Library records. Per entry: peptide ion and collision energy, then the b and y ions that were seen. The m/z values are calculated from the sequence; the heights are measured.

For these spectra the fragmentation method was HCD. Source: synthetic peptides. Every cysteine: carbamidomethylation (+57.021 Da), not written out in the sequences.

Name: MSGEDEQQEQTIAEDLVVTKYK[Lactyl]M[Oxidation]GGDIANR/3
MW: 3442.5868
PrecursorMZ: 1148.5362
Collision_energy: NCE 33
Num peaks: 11
175.119 28 y1
289.162 34 y2
360.199 50 y3
473.283 45 y4
525.256 8 y9 2+
588.310 17 y5
645.331 14 y6
702.353 80 y7
849.388 62 y8
1049.504 68 y9
1212.568 100 y10

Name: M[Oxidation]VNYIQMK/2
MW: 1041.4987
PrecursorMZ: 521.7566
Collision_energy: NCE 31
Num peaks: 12
147.113 100 y1
247.111 22 b2
260.152 1 y4 2+
278.153 28 y2
361.154 18 b3
406.212 37 y3
519.296 49 y4
524.217 12 b4
637.301 9 b5
682.359 36 y5
796.402 92 y6
895.471 18 y7

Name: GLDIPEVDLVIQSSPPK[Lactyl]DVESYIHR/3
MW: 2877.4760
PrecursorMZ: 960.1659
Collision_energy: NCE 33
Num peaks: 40
171.113 38 b2
175.119 11 y1
286.140 100 b3
312.178 9 y2
399.224 4 b4
425.262 6 y3
496.277 1 b5
588.325 4 y4
609.809 1 y9 2+
658.336 11 y10 2+
675.357 12 y5
706.862 67 y11 2+
724.388 1 b7
750.378 3 y12 2+
793.894 1 y13 2+
804.400 10 y6
839.415 1 b8
857.923 1 y14 2+
903.468 17 y7
914.465 2 y15 2+
952.499 1 b9
964.000 1 y16 2+
1018.495 12 y8
1051.567 2 b10
1078.055 1 y18 2+
1102.570 1 b20 2+
1127.589 1 y19 2+
1164.651 1 b11
1218.611 5 y9
1240.637 11 y21 2+
1297.179 1 y22 2+
1315.664 20 y10
1352.689 1 b24 2+
1354.693 1 y23 2+
1412.717 68 y11
1499.749 16 y12
1586.781 23 y13
1714.839 14 y14
1827.924 13 y15
1926.992 3 y16

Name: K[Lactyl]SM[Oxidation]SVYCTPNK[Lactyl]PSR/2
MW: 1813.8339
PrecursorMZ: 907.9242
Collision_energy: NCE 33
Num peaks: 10
175.119 19 y1
288.155 29 b2
359.204 56 y3
435.191 27 b3
522.223 14 b4
559.320 14 y4
621.291 8 b5
770.416 100 y6
784.355 12 b6
871.463 41 y7

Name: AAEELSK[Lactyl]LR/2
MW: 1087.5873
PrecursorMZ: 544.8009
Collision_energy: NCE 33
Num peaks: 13
143.081 39 b2
175.119 27 y1
272.124 15 b3
288.179 2 y4 2+
288.203 26 y2
344.721 5 y5 2+
401.167 10 b4
488.319 23 y3
575.351 100 y4
688.435 78 y5
817.478 67 y6
946.520 47 y7
1017.557 5 y8